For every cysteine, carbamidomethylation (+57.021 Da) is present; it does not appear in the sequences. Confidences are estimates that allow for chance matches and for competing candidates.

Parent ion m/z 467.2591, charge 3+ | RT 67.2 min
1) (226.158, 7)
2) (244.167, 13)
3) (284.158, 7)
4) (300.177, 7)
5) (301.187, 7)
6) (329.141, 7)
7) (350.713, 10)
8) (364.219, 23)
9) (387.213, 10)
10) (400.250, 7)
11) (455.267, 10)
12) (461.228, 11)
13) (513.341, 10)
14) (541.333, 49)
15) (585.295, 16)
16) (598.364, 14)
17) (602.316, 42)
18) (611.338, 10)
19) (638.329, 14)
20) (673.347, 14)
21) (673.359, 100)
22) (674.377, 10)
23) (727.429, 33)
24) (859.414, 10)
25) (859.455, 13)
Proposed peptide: KLGELWAEQTPK (0.90)
PTMs: none | Calculated monoisotopic mass: 1398.7507 Da | Error: +3.4 ppm | Intensity explained: 36% | Neutral mass: 1398.755 Da | Residues the ladder does not order: K1-L5, E8-T10, P11-K12
Ions assigned:
1) (226.158, 7) (?)
2) (244.167, 13) (y2)
3) (284.158, 7) (?)
4) (300.177, 7) (?)
5) (301.187, 7) (?)
6) (329.141, 7) (?)
7) (350.713, 10) (?)
8) (364.219, 23) (?)
9) (387.213, 10) (?)
10) (400.250, 7) (?)
11) (455.267, 10) (y4-H2O)
12) (461.228, 11) (?)
13) (513.341, 10) (a5)
14) (541.333, 49) (b5)
15) (585.295, 16) (y5-NH3)
16) (598.364, 14) (?)
17) (602.316, 42) (y5)
18) (611.338, 10) (?)
19) (638.329, 14) (?)
20) (673.347, 14) (y6)
21) (673.359, 100) (?)
22) (674.377, 10) (?)
23) (727.429, 33) (?)
24) (859.414, 10) (y7)
25) (859.455, 13) (?)

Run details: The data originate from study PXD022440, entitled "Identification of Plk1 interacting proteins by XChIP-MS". Biological source: Xenopus laevis. Sample conditions: material: chromatin immunoprecipitate from sperm nuclei replicated in egg extract; extract: formaldehyde cross-linked chromatin immunoprecipitation, in-gel tryptic digest. For digestion, trypsin was used. Instrument = TripleTOF 4600.